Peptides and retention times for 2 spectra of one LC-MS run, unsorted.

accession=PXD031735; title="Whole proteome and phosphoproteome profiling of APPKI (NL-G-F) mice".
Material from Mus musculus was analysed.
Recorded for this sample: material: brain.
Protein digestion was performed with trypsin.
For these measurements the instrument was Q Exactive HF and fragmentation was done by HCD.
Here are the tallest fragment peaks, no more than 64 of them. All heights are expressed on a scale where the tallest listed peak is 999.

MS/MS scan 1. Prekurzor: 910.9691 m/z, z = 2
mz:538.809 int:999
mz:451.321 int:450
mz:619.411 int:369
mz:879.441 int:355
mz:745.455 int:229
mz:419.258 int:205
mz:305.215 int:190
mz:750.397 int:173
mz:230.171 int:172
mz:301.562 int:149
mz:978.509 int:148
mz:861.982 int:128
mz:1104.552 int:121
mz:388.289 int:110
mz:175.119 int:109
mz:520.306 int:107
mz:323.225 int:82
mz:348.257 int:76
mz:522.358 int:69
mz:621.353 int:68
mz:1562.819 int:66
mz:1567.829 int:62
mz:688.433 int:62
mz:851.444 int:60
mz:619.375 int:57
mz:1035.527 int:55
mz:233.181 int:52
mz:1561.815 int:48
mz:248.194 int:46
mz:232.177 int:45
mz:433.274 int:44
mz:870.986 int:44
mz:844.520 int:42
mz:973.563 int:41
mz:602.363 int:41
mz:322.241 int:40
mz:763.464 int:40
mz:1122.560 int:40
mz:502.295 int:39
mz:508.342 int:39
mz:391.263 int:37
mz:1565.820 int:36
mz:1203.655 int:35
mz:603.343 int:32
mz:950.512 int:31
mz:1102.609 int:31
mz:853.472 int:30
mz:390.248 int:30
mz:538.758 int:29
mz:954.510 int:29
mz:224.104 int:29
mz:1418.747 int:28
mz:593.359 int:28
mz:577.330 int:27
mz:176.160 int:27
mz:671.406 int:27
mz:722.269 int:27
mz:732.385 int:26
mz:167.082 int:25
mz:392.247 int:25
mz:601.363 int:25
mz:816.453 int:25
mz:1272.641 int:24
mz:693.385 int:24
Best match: (+304.21)-NTTEEVGS(+79.97)PAK(+304.21)
Reliability: 0.99
Peak annotations: {"whole tag": 305.215, "a1": 391.263, "b1": 419.258, "y1": 451.321, "b2-H2O": 502.295, "b2": 520.306, "y2": 522.358, "a3": 593.359, "b3-H2O": 603.343, "y3": 619.411, "b3": 621.353, "y4-H3PO4": 688.433, "b4-H2O": 732.385, "y5-H3PO4": 745.455, "b4": 750.397, "y6-H3PO4": 844.520, "a5": 851.444, "parent-H3PO4(2+)": 861.982, "b5": 879.441, "a6": 950.512, "y7-H3PO4": 973.563, "b6": 978.509, "b7": 1035.527, "y8-H3PO4": 1102.609, "b8-H3PO4": 1104.552, "y9-H3PO4": 1203.655, "b10-H3PO4": 1272.641}
Elution time: 29.2 minutes

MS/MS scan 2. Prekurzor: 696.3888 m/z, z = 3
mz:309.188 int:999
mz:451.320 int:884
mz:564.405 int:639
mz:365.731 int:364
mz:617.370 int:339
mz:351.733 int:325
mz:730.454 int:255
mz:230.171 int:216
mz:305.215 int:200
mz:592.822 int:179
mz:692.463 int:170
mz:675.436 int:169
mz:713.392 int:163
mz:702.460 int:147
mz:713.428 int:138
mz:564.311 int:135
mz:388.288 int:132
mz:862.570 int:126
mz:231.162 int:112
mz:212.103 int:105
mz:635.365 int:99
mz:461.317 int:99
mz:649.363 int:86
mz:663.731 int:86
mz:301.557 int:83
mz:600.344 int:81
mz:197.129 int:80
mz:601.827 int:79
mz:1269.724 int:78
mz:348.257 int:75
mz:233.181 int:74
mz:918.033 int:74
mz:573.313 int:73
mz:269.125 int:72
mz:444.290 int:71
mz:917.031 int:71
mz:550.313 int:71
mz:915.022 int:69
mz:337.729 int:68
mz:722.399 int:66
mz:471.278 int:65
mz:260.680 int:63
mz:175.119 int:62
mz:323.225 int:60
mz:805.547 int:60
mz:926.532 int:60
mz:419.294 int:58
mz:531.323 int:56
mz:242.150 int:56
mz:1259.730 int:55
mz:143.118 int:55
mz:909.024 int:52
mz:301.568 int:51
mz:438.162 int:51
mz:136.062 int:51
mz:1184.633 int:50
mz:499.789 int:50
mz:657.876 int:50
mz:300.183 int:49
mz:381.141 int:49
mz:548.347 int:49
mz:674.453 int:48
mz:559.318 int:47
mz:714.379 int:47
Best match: (+304.21)-RSS(+79.97)LPNGEGLQLK(+304.21)
Reliability: 0.99
Peak annotations: {"PN internal": 212.103, "b1(2+)": 231.162, "LQ internal": 242.150, "PNG internal": 269.125, "whole tag": 305.215, "b3-H3PO4(2+)": 309.188, "b4-H3PO4(2+)": 365.731, "y1": 451.320, "b1": 461.317, "b6-H3PO4(2+)": 471.278, "b7-H3PO4(2+)": 499.789, "b2-NH3": 531.323, "b2": 548.347, "b8-H3PO4(2+)": 564.311, "y2": 564.405, "b9-H3PO4(2+)": 592.822, "b3-H3PO4": 617.370, "b10-H3PO4(2+)": 649.363, "parent-H3PO4(3+)": 663.731, "y3-H2O": 674.453, "y3-NH3": 675.436, "y3": 692.463, "b11-H3PO4(2+)": 713.392, "b4-H3PO4": 730.454, "y4": 805.547, "y5": 862.570, "b9-H3PO4": 1184.633, "y9": 1259.730}
Elution time: 72.1 minutes